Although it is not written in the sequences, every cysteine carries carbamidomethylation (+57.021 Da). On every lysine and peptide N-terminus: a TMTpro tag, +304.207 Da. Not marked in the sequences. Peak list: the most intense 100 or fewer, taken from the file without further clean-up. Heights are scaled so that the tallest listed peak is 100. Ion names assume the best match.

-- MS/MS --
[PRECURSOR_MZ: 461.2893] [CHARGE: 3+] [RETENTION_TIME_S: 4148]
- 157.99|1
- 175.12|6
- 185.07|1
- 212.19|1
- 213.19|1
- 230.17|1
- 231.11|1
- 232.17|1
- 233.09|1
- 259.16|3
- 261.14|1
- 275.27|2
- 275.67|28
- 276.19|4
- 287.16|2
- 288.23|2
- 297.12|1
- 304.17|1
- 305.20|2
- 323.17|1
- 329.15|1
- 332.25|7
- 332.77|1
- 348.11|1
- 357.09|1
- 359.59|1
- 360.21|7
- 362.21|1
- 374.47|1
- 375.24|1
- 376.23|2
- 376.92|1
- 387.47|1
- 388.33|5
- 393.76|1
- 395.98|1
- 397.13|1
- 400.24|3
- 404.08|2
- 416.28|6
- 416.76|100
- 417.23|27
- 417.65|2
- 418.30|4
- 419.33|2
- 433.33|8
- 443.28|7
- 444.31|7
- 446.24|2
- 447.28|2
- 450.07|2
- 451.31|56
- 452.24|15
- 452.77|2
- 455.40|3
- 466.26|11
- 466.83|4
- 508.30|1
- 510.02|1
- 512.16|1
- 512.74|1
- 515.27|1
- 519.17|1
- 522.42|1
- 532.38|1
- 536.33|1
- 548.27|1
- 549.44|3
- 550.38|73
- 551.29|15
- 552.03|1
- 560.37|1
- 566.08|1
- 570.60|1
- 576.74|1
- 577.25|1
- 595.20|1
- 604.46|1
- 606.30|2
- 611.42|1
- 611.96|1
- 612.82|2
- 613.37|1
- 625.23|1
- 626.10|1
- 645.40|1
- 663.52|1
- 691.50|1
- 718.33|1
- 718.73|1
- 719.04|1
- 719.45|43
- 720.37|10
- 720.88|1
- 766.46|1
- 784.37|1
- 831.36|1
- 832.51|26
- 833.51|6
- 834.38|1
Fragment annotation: 451.31: y_1, 550.38: y_2, 275.67: y_2^2+, 332.25: y_3^2+, 719.45: b_4, 360.21: b_4^2+, 832.51: b_5, 416.76: b_5^2+, 466.26: b_6^2+, 433.33: y_1-H2O, 455.40: precursor-H2O^3+, 452.24: y_1 isotope, 551.29: y_2 isotope, 720.37: b_4 isotope, 833.51: b_5 isotope
Top candidate: ADDLIVK
Assignment confidence: confident
Mods: only the fixed ones | Molecular formula: C50[13C]14H110N10[15N]4O18 | Explained intensity: 74% | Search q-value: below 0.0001 | Protein: 3-ketoacyl-CoA thiolase (KY5_6198c, A0A291QI74) | Location: 32-38 | Precursor neutral mass: 1380.846 Da | Order not fixed by the main ion series: A1-L4

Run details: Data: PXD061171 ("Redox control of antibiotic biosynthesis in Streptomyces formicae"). The sample originates from Streptomyces formicae. Sample conditions: material: whole-cell biomass; medium: SFM agar; time: 5 days growth. The digestion used trypsin. Instrument and fragmentation method: Orbitrap Eclipse, CID. The fragment scans are low resolution (about ±0.5 m/z).